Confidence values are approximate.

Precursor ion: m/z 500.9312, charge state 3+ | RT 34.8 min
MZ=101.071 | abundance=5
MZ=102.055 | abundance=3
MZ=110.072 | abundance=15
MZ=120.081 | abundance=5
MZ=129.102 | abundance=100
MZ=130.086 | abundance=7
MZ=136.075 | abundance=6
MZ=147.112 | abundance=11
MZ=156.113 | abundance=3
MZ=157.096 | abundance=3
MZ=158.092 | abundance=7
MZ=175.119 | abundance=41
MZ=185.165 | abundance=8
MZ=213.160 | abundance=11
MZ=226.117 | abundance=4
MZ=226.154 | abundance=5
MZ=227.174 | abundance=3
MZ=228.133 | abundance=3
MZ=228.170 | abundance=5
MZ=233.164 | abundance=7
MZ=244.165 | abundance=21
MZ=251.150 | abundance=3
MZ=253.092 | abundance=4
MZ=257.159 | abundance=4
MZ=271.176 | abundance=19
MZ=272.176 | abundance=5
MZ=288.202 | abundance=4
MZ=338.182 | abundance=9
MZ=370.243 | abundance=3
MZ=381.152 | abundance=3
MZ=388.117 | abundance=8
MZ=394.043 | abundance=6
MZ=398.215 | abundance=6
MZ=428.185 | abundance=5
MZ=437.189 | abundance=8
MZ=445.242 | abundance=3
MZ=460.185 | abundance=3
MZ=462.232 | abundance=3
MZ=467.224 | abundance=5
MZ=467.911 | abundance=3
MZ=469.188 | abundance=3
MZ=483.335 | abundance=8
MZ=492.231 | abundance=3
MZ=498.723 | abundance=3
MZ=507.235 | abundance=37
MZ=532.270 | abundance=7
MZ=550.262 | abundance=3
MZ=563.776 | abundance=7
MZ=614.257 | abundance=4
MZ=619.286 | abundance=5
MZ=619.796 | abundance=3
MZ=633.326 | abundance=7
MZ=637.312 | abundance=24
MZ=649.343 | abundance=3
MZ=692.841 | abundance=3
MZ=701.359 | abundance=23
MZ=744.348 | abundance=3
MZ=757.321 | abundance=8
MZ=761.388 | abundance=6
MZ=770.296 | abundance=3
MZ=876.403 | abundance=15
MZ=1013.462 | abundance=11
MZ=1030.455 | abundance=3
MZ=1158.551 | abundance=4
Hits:
#1 VKFIHDQTSSNPK (prob. 0.99)
PTMs: none
Molecular formula: C66H105N19O21
Precursor mass error: -1.0 ppm
Fragment annotation: 101.07: Imm-Q; 110.07: Imm-H; 120.08: Imm-F; 129.10: y1-H2O+; 130.09: y1-NH3+; 147.11: y1+; 226.15: y2-H2O+; 228.17: b2+; 244.17: y2+; 381.15: internal HDQ; 398.22: internal FIH; 445.24: y4+; 467.91: y12+++; 498.72: y9-NH3++; 507.24: y9++; 532.27: y5+; 563.78: y10++; 637.31: y11++; 692.84: y12-NH3++; 701.36: y12++; 744.35: y7-NH3+; 876.40: y8+; 1013.46: y9+

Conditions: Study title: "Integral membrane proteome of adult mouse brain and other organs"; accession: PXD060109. The sample under study is from Mus musculus. Sample details: genotype: wild type; material: spleen; extract: integral membrane fraction (carbonate-extracted); time: adult. enzyme=trypsin.